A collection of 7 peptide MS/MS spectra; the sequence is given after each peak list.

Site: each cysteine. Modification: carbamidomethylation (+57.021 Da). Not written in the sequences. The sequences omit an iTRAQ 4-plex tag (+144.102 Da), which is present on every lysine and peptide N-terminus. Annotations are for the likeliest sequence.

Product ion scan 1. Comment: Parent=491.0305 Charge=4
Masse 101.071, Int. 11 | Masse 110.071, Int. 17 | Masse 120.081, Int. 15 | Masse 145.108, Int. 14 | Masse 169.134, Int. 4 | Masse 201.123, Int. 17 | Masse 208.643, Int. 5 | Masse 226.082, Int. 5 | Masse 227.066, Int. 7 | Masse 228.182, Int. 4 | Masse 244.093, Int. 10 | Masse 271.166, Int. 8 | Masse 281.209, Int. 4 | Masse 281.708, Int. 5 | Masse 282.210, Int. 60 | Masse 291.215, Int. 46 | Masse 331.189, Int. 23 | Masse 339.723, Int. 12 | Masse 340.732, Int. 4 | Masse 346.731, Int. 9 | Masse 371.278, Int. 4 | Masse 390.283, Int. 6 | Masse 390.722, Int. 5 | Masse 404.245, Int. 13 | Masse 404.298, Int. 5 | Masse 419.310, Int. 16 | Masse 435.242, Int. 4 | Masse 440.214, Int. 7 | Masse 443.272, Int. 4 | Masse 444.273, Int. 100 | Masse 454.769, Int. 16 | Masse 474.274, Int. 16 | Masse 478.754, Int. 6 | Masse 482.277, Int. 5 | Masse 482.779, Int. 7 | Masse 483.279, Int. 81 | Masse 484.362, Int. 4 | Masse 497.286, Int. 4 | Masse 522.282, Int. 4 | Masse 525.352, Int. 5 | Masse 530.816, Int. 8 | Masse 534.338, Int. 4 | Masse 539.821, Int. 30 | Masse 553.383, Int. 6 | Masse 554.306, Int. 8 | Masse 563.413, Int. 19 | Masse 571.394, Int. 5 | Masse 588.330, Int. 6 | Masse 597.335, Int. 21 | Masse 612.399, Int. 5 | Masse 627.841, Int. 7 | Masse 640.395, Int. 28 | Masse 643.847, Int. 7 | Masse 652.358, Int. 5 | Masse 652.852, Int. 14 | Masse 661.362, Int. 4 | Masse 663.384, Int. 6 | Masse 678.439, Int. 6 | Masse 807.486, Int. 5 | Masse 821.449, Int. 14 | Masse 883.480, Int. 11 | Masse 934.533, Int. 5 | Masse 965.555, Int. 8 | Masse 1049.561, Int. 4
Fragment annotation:
  101.071 Q immonium
  145.108 tag ion
  244.093 int(QD)
  282.210 y2²⁺
  291.215 y1
  331.189 b1
  339.723 y3²⁺
  404.245 y4²⁺
  440.214 int(PVQD)
  444.273 b2
  454.769 y5²⁺
  483.279 y6²⁺
  530.816 y7-H2O²⁺
  539.821 y7²⁺
  563.413 y2
  588.330 y8-H2O²⁺
  597.335 y8²⁺
  612.399 a4
  640.395 b4
  652.358 y9-H2O²⁺
  652.852 y9-NH3²⁺
  661.362 y9²⁺
  678.439 y3
  807.486 y4
  883.480 b6
  965.555 y6
ID: WLPVQDLGTEDKK (confidence 0.99)
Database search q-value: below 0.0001

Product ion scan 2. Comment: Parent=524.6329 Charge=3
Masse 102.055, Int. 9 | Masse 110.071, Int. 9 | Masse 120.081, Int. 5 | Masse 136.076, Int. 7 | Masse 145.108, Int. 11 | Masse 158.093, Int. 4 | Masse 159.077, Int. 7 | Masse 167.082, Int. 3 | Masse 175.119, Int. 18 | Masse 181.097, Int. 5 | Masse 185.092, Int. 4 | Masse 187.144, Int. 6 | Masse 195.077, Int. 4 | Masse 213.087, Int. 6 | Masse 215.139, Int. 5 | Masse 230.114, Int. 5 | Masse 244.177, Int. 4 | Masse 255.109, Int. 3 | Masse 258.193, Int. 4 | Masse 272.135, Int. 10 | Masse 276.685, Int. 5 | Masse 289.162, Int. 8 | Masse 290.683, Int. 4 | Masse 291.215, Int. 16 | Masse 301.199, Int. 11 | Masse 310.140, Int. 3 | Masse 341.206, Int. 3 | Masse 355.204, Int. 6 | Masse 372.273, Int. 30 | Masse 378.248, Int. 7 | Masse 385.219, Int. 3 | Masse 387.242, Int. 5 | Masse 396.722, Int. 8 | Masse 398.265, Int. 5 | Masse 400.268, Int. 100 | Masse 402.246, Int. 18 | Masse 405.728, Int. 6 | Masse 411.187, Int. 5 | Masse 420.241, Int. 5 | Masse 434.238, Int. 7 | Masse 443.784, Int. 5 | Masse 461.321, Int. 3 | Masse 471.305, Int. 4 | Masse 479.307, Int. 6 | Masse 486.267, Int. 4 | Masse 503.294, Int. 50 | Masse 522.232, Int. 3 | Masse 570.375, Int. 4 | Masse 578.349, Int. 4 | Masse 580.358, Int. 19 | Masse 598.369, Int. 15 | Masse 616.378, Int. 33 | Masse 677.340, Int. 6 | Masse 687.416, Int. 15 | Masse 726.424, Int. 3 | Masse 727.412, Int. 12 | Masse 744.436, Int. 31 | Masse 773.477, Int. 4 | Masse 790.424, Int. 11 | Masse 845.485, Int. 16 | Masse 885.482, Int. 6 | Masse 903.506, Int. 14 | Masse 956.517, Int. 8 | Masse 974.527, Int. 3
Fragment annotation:
  102.055 E immonium
  145.108 tag ion
  158.093 y1-NH3
  159.077 int(TG)
  175.119 y1
  187.144 int(LT-CO)
  215.139 int(LT)
  230.114 int(TGA)
  244.177 b1
  272.135 y2-NH3
  289.162 y2
  301.199 b2
  372.273 a3
  385.219 y3-NH3
  400.268 b3
  402.246 y3
  479.307 b4-H2O
  486.267 y4-NH3
  503.294 y4
  570.375 a5
  580.358 b5-H2O
  598.369 b5
  616.378 y5
  687.416 y6
  726.424 y7-H2O
  727.412 b6
  744.436 y7
  845.485 y8
  885.482 b8
  956.517 b9
  974.527 y9
ID: VGVPTETGALTLNR (confidence 0.99)
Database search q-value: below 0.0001

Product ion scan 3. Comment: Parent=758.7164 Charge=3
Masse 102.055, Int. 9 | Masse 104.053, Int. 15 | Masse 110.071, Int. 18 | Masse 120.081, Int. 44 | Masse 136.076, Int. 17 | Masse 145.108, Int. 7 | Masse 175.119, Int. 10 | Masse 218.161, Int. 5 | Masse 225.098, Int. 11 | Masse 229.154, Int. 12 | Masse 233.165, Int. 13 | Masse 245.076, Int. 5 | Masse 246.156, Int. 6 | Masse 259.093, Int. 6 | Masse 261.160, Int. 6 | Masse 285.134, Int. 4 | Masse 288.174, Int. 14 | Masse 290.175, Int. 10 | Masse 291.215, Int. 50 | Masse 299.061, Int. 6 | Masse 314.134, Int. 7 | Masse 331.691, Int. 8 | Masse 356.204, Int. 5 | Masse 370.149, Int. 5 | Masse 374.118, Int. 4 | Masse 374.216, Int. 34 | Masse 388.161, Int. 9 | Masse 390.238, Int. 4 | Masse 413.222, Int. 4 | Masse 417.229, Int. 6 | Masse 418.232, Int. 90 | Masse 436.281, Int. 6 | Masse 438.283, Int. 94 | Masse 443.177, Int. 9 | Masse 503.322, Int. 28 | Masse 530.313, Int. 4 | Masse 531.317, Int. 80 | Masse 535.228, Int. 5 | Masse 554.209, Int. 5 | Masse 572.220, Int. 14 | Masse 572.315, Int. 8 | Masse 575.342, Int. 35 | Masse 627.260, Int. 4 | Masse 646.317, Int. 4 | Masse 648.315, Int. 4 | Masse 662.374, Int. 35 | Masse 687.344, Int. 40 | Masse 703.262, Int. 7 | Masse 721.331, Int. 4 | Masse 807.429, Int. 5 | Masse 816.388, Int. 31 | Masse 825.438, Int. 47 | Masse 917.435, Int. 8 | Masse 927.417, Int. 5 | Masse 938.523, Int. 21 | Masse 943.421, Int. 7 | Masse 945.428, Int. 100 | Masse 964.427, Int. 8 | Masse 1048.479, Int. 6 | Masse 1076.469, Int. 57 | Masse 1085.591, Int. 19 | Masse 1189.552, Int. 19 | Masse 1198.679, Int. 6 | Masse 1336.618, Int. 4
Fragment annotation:
  102.055 E immonium
  104.053 M immonium
  110.071 H immonium
  120.081 F immonium
  136.076 Y immonium
  145.108 tag ion
  218.161 a1
  225.098 int(SH)
  233.165 int(LF-CO)
  245.076 int(DE)
  246.156 b1
  259.093 int(EE)
  261.160 int(LF)
  285.134 int(HF)
  288.174 y3²⁺
  291.215 y1
  314.134 int(PTD)
  331.691 y4²⁺
  356.204 b2-H2O
  370.149 int(YSH-H2O)
  374.118 int(DEE)
  374.216 b2
  388.161 int(YSH)
  413.222 y5²⁺
  438.283 y2
  443.177 int(PTDE)
  535.228 int(YSHF)
  572.220 int(PTDEE)
  572.315 b4
  575.342 y3
  662.374 y4
  687.344 b5
  703.262 int(PTDEEM)
  807.429 y5-H2O
  816.388 b6
  825.438 y5
  917.435 a7
  927.417 b7-H2O
  938.523 y6
  945.428 b7
  1048.479 a8
  1076.469 b8
  1085.591 y7
  1189.552 b9
  1198.679 y8
  1336.618 b10
ID: TQPTDEEMLFIYSHFK (confidence 0.99)
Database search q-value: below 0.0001

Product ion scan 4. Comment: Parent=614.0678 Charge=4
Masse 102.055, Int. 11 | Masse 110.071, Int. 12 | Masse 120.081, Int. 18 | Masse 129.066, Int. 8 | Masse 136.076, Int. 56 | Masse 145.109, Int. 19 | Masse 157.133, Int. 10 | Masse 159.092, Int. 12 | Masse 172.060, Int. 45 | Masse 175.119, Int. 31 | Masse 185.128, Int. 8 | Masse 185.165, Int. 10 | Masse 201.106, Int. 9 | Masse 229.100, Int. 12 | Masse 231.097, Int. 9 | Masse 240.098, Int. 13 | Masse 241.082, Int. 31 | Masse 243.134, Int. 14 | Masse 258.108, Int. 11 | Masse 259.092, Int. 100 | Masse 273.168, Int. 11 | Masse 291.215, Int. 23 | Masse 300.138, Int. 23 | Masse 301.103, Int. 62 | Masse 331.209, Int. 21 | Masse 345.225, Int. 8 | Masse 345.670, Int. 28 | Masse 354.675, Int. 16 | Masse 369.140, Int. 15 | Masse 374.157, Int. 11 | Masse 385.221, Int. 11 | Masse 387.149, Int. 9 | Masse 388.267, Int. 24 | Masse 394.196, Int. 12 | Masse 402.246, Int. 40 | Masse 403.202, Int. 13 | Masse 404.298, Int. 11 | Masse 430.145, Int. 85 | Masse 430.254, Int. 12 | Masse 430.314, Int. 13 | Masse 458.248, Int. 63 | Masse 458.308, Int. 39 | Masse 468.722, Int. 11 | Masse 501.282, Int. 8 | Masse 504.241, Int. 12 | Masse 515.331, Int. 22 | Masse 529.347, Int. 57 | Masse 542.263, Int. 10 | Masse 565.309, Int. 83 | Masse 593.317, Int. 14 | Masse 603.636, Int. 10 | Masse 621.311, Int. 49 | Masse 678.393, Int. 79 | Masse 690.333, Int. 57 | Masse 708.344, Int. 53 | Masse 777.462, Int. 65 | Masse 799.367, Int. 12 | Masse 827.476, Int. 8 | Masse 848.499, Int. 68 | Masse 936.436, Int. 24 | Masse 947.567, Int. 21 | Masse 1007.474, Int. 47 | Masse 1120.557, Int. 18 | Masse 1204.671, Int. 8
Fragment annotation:
  102.055 E immonium
  129.066 int(AG)
  136.076 Y immonium
  145.109 tag ion
  157.133 int(AI-CO)
  175.119 y1
  185.128 int(AI)
  201.106 int(PM-CO)
  229.100 int(PM)
  231.097 int(EE-CO)
  240.098 int(EQ-H2O)
  241.082 int(EE-H2O)
  243.134 int(IE)
  258.108 int(EQ)
  259.092 int(EE)
  273.168 b1
  300.138 int(PMA)
  331.209 y3
  369.140 int(EEQ-H2O)
  385.221 y4-NH3
  387.149 int(EEQ)
  402.246 y4
  430.254 a3
  458.248 b3
  542.263 int(PMAIE)
  565.309 y5
  593.317 a4
  621.311 b4
  678.393 y6
  690.333 b5-H2O
  708.344 b5
  777.462 y7
  848.499 y8
  936.436 b7
  947.567 y9
  1007.474 b8
  1120.557 b9
  1204.671 y11
ID: QGQYSPMAIEEQVAVIYAGVR (confidence 0.99)
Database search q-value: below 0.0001

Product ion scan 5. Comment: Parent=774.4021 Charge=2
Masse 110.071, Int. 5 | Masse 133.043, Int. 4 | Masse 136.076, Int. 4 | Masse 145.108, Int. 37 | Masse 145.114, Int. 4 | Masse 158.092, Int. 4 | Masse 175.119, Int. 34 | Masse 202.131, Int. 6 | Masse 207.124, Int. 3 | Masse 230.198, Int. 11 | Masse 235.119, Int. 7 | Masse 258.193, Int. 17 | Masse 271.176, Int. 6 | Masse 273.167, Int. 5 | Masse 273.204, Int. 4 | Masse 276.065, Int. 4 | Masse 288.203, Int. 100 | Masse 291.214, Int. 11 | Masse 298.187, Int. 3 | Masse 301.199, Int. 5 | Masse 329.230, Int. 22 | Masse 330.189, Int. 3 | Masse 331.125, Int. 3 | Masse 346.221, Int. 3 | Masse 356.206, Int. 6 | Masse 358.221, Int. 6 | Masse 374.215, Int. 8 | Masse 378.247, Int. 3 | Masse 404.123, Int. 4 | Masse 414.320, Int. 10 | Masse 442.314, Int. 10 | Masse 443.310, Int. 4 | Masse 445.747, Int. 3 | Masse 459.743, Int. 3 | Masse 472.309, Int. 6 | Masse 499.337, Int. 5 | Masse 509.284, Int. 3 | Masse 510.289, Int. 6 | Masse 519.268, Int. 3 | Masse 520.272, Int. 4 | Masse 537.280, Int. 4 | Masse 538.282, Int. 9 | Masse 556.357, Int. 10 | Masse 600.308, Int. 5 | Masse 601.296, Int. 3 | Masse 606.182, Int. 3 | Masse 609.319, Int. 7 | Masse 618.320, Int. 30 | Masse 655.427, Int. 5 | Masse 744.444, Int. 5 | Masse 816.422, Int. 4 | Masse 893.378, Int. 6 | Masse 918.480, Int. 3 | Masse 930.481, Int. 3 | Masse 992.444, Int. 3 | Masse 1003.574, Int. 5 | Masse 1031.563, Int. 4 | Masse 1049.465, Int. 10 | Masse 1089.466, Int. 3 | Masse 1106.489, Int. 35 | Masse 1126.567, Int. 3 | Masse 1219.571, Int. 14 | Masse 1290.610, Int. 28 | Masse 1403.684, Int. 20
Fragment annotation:
  133.043 C(cam) immonium
  145.108 tag ion
  158.092 y1-NH3
  175.119 y1
  230.198 a1
  258.193 b1
  271.176 y2-NH3
  276.065 int(CD)
  288.203 y2
  329.230 b2
  331.125 int(DQS)
  404.123 int(CDQ)
  414.320 a3
  442.314 b3
  499.337 b4
  556.357 b5
  600.308 y5-H2O
  601.296 y5-NH3
  618.320 y5
  655.427 b6
  893.378 y7
  930.481 b8
  992.444 y8
  1049.465 y9
  1089.466 y10-NH3
  1106.489 y10
  1219.571 y11
  1290.610 y12
ID: IALGGVCDQSDIR (confidence 0.99)
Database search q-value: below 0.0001

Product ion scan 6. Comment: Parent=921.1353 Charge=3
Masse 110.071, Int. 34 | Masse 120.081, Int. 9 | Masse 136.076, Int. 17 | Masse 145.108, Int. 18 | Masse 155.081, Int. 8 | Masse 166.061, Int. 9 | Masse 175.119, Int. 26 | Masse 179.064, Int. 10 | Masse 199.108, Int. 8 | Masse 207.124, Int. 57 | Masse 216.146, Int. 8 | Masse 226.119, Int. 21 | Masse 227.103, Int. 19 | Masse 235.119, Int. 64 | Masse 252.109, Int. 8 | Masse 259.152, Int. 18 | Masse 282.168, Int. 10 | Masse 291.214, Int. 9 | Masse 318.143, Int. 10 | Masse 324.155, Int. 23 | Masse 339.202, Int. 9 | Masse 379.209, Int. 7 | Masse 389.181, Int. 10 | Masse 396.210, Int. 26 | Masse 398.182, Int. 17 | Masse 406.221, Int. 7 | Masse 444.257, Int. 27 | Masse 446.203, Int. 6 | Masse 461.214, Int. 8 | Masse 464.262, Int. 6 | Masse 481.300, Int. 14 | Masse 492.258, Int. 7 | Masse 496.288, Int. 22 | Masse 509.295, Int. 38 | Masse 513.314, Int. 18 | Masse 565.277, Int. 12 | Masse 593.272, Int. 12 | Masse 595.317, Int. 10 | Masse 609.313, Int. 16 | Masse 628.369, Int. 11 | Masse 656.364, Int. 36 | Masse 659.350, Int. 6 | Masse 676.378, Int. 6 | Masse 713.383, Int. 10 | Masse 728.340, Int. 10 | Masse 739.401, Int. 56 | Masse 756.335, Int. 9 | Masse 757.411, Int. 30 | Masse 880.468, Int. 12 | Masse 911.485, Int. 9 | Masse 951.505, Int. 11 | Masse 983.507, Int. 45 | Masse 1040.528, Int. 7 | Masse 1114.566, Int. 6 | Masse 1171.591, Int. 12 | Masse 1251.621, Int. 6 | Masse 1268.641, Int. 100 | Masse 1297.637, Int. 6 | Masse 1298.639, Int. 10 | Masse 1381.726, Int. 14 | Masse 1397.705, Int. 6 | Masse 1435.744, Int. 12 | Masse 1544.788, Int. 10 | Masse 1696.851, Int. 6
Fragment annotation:
  110.071 H immonium
  120.081 F immonium
  136.076 Y immonium
  145.108 tag ion
  155.081 int(PG)
  175.119 y1
  199.108 int(TP)
  207.124 int(PH-CO)
  226.119 int(PQ)
  227.103 int(PE)
  235.119 int(PH)
  282.168 b1
  318.143 int(PGY)
  324.155 int(PEP)
  339.202 int(PQL)
  379.209 b5²⁺
  389.181 int(YPQ)
  396.210 b2
  398.182 int(PHY)
  446.203 int(PGYAG)
  461.214 int(PEPH)
  481.300 a3
  492.258 b7²⁺
  496.288 y4-NH3
  509.295 b3
  513.314 y4
  593.272 int(PGYAGF)
  609.313 b9²⁺
  628.369 a4
  656.364 b4
  659.350 y5-NH3
  676.378 y5
  739.401 b5-H2O
  757.411 b5
  880.468 y7
  951.505 y8
  983.507 b7
  1114.566 y9
  1171.591 y10
  1251.621 y11-NH3
  1268.641 y11
  1381.726 y12
  1544.788 y13
ID: HNLFTPEPHYIPGYAGFYPQLR (confidence 0.99)
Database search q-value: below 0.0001

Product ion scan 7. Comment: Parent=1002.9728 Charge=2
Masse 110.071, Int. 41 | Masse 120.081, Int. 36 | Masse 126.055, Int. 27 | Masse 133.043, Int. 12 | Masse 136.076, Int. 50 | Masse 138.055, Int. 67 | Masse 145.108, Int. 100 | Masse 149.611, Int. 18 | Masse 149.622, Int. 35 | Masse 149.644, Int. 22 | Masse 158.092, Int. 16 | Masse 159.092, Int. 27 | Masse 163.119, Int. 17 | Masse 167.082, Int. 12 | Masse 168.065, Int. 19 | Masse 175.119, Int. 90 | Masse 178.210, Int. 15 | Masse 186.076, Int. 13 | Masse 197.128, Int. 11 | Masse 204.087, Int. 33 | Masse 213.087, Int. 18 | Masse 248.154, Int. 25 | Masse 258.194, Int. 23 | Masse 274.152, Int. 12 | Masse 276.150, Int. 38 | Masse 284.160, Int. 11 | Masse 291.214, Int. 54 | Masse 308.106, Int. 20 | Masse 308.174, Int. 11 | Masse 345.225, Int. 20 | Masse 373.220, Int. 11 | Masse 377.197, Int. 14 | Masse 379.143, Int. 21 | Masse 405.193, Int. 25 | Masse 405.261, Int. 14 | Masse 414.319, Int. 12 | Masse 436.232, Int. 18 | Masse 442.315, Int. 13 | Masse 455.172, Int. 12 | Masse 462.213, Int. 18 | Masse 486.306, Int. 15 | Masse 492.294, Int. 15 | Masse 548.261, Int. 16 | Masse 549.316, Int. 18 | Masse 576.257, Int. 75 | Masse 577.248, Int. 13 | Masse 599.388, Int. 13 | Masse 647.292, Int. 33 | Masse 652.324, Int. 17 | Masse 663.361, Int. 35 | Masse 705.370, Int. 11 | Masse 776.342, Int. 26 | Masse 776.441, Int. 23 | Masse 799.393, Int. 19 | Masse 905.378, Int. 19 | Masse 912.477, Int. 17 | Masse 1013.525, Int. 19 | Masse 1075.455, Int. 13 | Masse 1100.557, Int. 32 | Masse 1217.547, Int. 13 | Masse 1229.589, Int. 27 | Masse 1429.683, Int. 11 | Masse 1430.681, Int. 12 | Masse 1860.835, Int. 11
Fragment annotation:
  120.081 F immonium
  133.043 C(cam) immonium
  145.108 tag ion
  158.092 y1-NH3
  175.119 y1
  248.154 a1
  276.150 b1
  345.225 y3
  377.197 a2
  379.143 int(CFA)
  405.193 b2
  455.172 int(FCF)
  462.213 b3
  492.294 y4
  548.261 a4
  576.257 b4
  647.292 b5
  652.324 y5
  776.342 b6
  799.393 y6
  905.378 b7
  912.477 y7
  1013.525 y8
  1075.455 b9-H2O
  1100.557 y9
  1229.589 y10
  1429.683 y12
  1430.681 y12 13C
ID: MEGNAEESTLFCFAVR (confidence 0.90)
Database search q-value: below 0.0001

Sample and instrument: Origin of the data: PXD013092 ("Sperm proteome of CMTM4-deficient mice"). In terms of species, the sample is from Mus musculus. Sample conditions: material: sperm; itraq mix: Cmtm4 knockout and wild type. Protein cleavage by trypsin. Instrument = Q Exactive.